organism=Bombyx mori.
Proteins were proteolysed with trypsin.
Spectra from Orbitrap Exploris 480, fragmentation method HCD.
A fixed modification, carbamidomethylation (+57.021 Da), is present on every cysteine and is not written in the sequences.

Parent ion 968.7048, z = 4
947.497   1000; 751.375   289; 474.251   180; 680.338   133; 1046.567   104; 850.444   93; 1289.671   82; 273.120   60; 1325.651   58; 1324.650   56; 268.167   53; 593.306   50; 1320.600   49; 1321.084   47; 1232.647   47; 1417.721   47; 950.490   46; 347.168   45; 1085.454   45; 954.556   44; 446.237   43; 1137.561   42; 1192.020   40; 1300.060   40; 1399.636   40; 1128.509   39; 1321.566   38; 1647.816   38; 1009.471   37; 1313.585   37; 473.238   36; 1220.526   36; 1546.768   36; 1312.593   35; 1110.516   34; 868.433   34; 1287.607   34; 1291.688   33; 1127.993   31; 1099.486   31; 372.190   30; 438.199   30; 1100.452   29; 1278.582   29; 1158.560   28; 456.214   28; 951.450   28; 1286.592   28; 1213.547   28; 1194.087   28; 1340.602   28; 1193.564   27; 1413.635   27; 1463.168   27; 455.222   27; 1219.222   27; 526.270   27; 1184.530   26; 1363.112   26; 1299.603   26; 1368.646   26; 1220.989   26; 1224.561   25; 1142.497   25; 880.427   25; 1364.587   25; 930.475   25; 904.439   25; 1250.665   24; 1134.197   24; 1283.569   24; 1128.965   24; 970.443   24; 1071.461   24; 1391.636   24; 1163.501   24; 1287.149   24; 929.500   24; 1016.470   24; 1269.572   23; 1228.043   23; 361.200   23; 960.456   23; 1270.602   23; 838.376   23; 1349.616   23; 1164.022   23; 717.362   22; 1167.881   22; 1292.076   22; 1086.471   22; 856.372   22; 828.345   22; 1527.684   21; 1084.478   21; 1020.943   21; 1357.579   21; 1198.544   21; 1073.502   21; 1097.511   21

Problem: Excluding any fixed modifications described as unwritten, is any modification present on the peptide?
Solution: No, nothing to report.

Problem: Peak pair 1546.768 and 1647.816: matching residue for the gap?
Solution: It works out to 101.048, which fits threonine (T) (residue mass 101.048).

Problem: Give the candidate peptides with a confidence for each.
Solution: SIGNTAGMTSNHEWAGIISCHTEQGWVPVASFVDGR (confidence 0.99)

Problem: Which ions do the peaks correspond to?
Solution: 347.168 is y3, 446.237 is y4, 593.306 is y5, 680.338 is y6, 751.375 is y7, 850.444 is y8, 947.497 is y9, 474.251 is y9++, 1046.567 is y10, 1232.647 is y11, 1289.671 is y12, 1417.721 is y13, 1546.768 is y14, 1647.816 is y15, 1016.470 is y18++, 1224.561 is y34+++, 372.190 is b4, 473.238 is b5, 1228.043 is b23++, 1292.076 is b24++, 1413.635 is b26++, 1463.168 is b27++, 930.475 is y9-NH3, 455.222 is b5-H2O, 456.214 is b5-NH3, 526.270 is b6-H2O, 1283.569 is b24-NH3++, 268.167 is internal-PVA, 273.120 is internal-GNT

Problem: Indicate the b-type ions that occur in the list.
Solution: b4, b5, b23, b24, b26 and b27.

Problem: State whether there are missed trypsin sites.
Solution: None.

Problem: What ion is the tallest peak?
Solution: The signal at m/z 947.497 corresponds to y9, namely the last 9 residues (PVASFVDGR), charge 1+.